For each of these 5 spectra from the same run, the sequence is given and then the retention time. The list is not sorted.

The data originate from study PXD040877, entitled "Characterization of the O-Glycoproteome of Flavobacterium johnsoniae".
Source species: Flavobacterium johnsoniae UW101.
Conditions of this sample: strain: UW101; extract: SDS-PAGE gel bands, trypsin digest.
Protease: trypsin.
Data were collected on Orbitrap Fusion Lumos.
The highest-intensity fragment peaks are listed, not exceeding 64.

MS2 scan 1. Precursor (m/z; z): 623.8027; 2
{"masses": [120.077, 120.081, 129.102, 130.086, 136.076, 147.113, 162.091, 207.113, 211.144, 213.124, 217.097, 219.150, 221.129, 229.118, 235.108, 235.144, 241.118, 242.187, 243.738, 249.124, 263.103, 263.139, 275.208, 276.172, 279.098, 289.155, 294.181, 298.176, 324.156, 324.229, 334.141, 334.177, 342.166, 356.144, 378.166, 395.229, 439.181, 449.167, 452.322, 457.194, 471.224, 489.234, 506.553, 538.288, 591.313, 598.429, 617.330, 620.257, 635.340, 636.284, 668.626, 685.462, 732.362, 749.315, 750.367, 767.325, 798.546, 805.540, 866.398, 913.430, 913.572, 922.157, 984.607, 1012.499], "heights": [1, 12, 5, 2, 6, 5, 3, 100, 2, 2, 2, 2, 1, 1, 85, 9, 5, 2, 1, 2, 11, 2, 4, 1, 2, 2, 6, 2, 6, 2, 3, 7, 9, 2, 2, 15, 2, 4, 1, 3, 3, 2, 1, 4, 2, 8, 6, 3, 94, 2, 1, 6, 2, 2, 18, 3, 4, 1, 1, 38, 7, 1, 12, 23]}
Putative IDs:
* SFVYDPE[Methyl]TFK (0.90)
Fragment matches:
120.081 → imm. F
129.102 → y1-18
130.086 → y1-17
136.076 → imm. Y
147.113 → y1
207.113 → a2
213.124 → int PE[Methyl]-28
217.097 → b2-18
221.129 → int TF-28
235.108 → b2
235.144 → int VY-28
241.118 → int PE[Methyl]
249.124 → int TF
263.139 → int VY
276.172 → y2-18
279.098 → int YD
294.181 → y2
324.156 → int PE[Methyl]T-18
334.177 → b3
342.166 → int PE[Methyl]T
356.144 → int DPE[Methyl]
378.166 → int VYD
395.229 → y3
457.194 → int DPE[Methyl]T
489.234 → int PE[Methyl]TF
538.288 → y4
617.330 → y5-18
635.340 → y5
732.362 → y6-18
750.367 → y6
913.430 → y7
1012.499 → y8
RT: 36.5 min

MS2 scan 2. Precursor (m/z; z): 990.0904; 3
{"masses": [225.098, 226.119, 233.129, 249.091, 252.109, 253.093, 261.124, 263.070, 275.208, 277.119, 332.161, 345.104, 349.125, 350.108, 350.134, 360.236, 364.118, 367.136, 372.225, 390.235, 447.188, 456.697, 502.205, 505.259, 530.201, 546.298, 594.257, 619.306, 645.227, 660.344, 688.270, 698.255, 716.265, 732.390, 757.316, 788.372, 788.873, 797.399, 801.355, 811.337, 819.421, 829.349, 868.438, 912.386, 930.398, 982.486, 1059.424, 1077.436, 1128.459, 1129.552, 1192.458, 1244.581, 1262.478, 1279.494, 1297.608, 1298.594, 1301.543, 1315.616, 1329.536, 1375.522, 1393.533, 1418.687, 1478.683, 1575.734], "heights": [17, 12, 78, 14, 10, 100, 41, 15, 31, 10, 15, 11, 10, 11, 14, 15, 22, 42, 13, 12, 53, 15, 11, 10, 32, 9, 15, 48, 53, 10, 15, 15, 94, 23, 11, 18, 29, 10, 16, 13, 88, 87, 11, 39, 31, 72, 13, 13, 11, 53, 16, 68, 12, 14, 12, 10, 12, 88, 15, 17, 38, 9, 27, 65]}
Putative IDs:
* DHNYDALTM[Oxidation]DSNPYADFYSINDDKK (0.98)
Fragment matches:
225.098 → a2
233.129 → int PY-28
249.091 → int TM[Oxidation]
252.109 → int HN
253.093 → b2
261.124 → int PY
263.070 → int M[Oxidation]D
275.208 → y2
332.161 → int PYA
345.104 → int NDD
349.125 → b3-18
350.108 → b3-17
350.134 → int YDA
364.118 → int TM[Oxidation]D
367.136 → b3
372.225 → y3-18
390.235 → y3
447.188 → int PYAD
456.697 → b8-18^2
502.205 → a4
505.259 → y4
530.201 → b4
594.257 → int PYADF
619.306 → y5
645.227 → b5
688.270 → b12-18^2
698.255 → b6-18
716.265 → b6
732.390 → y6
757.316 → int PYADFY
788.372 → y13^2
788.873 → y13^2 M+1
801.355 → a7
811.337 → b7-18
819.421 → y7
829.349 → b7
912.386 → b8-18
930.398 → b8
982.486 → y8
1059.424 → b9-18
1077.436 → b9
1128.459 → b10-64
1129.552 → y9
1192.458 → b10
1244.581 → y10
1279.494 → b11
1297.608 → y11-18
1298.594 → y11-17
1315.616 → y11
1329.536 → b12-64
1375.522 → b12-18
1393.533 → b12
1478.683 → y12
1575.734 → y13
RT: 36.4 min

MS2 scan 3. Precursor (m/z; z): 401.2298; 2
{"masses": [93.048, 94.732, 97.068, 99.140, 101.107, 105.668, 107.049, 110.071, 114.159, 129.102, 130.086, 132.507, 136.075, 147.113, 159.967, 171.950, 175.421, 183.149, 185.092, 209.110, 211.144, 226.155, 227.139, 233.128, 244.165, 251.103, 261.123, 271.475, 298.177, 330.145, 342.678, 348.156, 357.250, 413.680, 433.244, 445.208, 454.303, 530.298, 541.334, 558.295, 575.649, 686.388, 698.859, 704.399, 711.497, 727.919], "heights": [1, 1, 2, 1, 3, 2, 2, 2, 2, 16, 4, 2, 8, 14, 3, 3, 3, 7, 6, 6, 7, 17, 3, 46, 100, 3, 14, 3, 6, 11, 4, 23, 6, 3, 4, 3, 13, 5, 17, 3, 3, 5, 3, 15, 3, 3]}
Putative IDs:
* PYSPLPK (0.99)
Fragment matches:
101.107 → imm. K
129.102 → y1-18
130.086 → y1-17
136.075 → imm. Y
147.113 → y1
183.149 → int PL-28
185.092 → int SP
211.144 → int PL
226.155 → y2-18
227.139 → y2-17
233.128 → a2
244.165 → y2
251.103 → int YS
261.123 → b2
298.177 → int SPL
330.145 → b3-18
348.156 → b3
357.250 → y3
445.208 → b4
454.303 → y4
530.298 → a5
541.334 → y5
558.295 → b5
686.388 → y6-18
704.399 → y6
RT: 24.9 min

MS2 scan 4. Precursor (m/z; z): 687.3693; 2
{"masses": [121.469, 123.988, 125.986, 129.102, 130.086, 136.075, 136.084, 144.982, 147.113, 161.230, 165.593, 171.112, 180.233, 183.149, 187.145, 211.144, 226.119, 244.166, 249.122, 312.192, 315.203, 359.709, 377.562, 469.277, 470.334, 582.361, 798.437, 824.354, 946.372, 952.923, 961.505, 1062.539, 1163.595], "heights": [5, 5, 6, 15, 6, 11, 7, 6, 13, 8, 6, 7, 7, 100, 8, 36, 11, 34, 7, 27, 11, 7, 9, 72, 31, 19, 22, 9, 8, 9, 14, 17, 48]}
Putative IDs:
* PITTYTDIPGAPK (0.99)
Fragment matches:
129.102 → y1-18
130.086 → y1-17
136.075 → imm. Y
147.113 → y1
183.149 → a2
211.144 → b2
226.119 → int PGA
244.166 → y2
312.192 → b3
315.203 → y3
469.277 → y5
582.361 → y6
798.437 → y8
961.505 → y9
1062.539 → y10
1163.595 → y11
RT: 32.4 min

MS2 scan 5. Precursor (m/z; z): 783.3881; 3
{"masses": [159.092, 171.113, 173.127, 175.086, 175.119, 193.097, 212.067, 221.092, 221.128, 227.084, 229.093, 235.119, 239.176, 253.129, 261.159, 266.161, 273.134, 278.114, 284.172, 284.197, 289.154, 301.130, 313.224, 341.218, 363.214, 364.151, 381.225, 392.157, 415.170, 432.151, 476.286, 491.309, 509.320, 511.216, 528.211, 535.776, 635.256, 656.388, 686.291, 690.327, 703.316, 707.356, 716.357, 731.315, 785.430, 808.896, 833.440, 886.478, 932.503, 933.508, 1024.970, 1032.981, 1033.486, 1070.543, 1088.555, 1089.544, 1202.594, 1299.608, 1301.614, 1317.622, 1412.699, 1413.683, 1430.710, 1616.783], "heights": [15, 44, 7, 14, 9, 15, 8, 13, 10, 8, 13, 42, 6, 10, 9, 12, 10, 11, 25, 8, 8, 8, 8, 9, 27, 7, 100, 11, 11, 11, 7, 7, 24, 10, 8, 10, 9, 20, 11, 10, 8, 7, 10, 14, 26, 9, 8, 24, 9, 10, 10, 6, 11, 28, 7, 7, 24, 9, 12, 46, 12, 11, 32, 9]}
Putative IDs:
* GIIGYNNWLDNW[Oxidation]TEFKPHK (0.90)
Fragment matches:
159.092 → imm. W
171.113 → b2
193.097 → int GY-28
221.092 → int GY
229.093 → int NN
235.119 → int PH
266.161 → y2-18
273.134 → int NW-28
278.114 → int YN
284.172 → y2
284.197 → b3
301.130 → int NW
313.224 → a4
341.218 → b4
363.214 → y3-18
381.225 → y3
392.157 → int YNN
415.170 → int NNW
432.151 → int DNW[Oxidation]
491.309 → y4-18
509.320 → y4
535.776 → y8-18^2
656.388 → y5
785.430 → y6
808.896 → y12^2
886.478 → y7
1070.543 → y8-18
1088.555 → y8
1202.594 → y9
1299.608 → y10-18
1317.622 → y10
1412.699 → y11-18
1413.683 → y11-17
1430.710 → y11
1616.783 → y12
RT: 38.4 min